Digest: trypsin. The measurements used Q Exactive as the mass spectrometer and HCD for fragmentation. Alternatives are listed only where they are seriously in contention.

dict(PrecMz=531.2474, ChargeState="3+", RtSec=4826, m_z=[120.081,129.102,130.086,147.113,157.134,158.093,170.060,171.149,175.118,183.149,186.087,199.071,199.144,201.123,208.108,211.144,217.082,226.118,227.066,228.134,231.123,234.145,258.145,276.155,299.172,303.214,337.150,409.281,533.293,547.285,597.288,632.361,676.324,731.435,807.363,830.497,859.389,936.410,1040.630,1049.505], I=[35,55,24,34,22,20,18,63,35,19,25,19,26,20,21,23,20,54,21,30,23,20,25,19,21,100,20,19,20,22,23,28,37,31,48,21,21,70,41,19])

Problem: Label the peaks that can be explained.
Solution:
y(1) +R: 175.118
y(2) +K: 303.214
y(4) +ED: 547.285
y(5) +E: 676.324
y(6) +M: 807.363
y(7) +E: 936.410
y(8) +I: 1049.505
y(1)-NH3: 158.093
b(2)-H2O: 227.066
a(2): 217.082
int(INA): 299.172

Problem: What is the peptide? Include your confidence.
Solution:
- EDINAIEMEEDKR: 0.99

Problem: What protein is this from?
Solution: RNA-binding protein 25 (RBM25, P49756), residues 262 to 274.